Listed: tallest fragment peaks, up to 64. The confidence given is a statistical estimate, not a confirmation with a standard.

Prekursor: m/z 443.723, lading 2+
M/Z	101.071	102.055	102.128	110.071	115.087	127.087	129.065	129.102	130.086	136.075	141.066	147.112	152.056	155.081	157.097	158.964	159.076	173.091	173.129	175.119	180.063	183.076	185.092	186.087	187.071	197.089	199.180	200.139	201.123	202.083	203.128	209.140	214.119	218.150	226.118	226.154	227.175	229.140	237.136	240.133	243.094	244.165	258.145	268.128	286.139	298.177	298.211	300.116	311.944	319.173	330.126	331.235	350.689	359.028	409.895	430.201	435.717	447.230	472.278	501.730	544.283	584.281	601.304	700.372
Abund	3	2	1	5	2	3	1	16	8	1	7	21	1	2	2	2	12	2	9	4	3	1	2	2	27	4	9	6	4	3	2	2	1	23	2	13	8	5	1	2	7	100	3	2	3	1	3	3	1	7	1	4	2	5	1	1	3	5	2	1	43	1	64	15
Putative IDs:
- GEVGPQGSR [99%]
Modified residues: none; Elemental formula: C35H59N13O14; Calculated mass: 885.4304 Da; Share of listed intensity explained: 39%; Taxon: Danio rerio
Fragment assignments:
y6 601.304
y5 544.283
b2 187.071
y7 700.372
a2 159.076
y3 319.173
y4 447.230
y1 175.119
Imm-Q 101.071
b3 286.139
a3 258.145
Imm-E 102.055
b3-H2O 268.128
y7(2+) 350.689
y6-NH3 584.281
y4-NH3 430.201

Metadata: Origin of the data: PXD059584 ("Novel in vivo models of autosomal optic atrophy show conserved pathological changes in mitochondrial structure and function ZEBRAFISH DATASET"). The biological source of the sample is Danio rerio. The proteins were cleaved with trypsin. Instrument: Q Exactive. Processing: isotope clusters collapsed and converted to charge 1; other peaks left as measured.